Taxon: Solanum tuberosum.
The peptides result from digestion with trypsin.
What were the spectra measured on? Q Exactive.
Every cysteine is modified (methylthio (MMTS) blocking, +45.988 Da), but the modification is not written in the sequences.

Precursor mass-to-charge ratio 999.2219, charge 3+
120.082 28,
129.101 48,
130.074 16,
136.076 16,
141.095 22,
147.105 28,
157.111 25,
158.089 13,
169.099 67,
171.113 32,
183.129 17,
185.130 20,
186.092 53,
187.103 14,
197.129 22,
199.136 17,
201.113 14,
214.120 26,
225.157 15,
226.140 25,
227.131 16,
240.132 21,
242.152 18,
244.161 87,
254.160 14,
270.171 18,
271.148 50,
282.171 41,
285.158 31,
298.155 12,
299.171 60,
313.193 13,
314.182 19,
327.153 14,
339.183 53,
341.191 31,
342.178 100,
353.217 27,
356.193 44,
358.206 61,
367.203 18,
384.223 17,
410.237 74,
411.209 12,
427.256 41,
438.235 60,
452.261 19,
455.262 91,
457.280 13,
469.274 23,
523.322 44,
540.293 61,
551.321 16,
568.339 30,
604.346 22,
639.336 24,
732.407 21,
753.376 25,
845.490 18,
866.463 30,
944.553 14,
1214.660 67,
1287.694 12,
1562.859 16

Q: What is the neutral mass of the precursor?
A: Subtract 1.00728 from the m/z and multiply the result by 3: 2994.644 Da.

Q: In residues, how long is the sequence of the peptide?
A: 27 residues long.

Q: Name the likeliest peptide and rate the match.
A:
- IGVNAIPAIEEVNIFKEDVVIQFVNPK, 99%

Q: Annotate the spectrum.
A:
342.178: int. GVNA
455.262: b5
244.161: y2
1214.660: y21++
358.206: y3
299.171: int. NAI
438.235: b5-NH3
129.101: y1-H2O
427.256: int. DVVI
171.113: b2
285.158: int. VNA
568.339: b6
120.082: imm F
353.217: int. AIPA
639.336: int. PAIEEV
604.346: y5
732.407: y6
367.203: b4-NH3
845.490: y7
384.223: b4
551.321: b6-NH3
1562.859: y13
944.553: y8
457.280: y4
1287.694: y11